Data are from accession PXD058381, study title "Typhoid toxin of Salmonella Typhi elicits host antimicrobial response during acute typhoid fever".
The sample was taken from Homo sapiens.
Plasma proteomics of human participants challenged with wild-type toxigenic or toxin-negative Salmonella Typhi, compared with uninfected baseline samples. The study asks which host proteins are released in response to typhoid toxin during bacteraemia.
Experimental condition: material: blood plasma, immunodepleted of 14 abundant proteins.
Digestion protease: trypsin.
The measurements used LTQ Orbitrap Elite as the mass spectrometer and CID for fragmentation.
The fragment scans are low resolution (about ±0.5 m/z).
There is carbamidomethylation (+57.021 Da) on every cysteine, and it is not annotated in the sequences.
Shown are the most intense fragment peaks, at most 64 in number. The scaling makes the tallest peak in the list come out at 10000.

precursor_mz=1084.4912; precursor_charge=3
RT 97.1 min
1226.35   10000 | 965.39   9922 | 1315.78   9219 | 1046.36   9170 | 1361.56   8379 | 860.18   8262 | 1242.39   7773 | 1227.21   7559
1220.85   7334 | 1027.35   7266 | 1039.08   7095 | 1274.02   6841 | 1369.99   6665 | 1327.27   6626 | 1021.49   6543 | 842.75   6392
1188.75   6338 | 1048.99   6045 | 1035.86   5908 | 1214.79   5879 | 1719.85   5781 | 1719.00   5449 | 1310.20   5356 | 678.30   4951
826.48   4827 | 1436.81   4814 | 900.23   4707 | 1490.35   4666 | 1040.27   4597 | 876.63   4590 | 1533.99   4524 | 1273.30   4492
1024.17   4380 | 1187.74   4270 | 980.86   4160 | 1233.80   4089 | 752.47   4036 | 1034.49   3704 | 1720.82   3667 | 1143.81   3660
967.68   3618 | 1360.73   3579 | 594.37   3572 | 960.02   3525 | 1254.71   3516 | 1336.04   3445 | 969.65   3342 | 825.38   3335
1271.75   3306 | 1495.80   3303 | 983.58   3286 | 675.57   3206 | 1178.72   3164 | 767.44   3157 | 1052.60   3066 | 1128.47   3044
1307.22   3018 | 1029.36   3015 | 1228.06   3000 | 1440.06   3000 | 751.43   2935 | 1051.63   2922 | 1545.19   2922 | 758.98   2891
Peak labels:
| m/z | ion |
|---|---|
| 594.37 | b10++ |
| 678.30 | y5 |
| 751.43 | b6-H2O |
| 767.44 | b12++ |
| 825.38 | y6 |
| 860.18 | y16++ |
| 967.68 | y8 |
| 1178.72 | b21++ |
| 1187.74 | b10 |
| 1242.39 | y22++ |
| 1315.78 | b11 |
| 1436.81 | y13 |
| 1533.99 | b12 |
| 1719.00 | y16 |
| 1719.85 | y16 iso1 |
Best match: DGWHSWPIAHQW[Dioxidation]PQGPSAVDAAFSWEEK - 30%
Neutral mass: 3250.452 Da